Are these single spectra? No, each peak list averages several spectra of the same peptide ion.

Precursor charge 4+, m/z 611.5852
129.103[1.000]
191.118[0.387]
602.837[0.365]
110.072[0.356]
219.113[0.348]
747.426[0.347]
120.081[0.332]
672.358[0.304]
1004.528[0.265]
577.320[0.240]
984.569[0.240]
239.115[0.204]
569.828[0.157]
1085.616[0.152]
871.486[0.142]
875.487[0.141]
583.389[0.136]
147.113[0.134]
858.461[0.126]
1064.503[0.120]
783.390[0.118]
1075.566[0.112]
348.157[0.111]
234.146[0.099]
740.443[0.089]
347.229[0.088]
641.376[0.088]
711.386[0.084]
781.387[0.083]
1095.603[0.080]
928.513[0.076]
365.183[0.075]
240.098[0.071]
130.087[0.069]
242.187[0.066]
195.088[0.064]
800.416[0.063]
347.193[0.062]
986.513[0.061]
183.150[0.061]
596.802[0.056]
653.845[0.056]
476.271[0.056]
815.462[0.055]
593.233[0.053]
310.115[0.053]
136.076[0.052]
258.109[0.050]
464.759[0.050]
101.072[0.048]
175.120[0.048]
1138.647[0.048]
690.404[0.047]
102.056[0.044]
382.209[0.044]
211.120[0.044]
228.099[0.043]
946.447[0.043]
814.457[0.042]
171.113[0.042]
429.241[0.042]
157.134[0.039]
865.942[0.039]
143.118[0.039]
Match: LKGSTLLGHDPADPLKQPVEAEK
How sure: about even
Not ruled out: LKGSTLLGHDPAN(+0.98)PLKQPVEAEK, less likely
Identified fragments, taking the likeliest candidate: y1 at 147.113 | y3 at 347.193 | y6 at 672.358 | y7 at 800.416 | y8 at 928.513 | y8^2 at 464.759 | y10 at 1138.647 | y10^2 at 569.828 | y13^2 at 711.386 | y16^2 at 865.942 | b2 at 242.187 | y1-H2O at 129.103 | y1-NH3 at 130.087 | y7-NH3 at 783.390 | int. GHD at 310.115 | Q immonium at 101.072 | E immonium at 102.056 | H immonium at 110.072

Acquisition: Sample: Escherichia coli. The fragments were produced by HCD.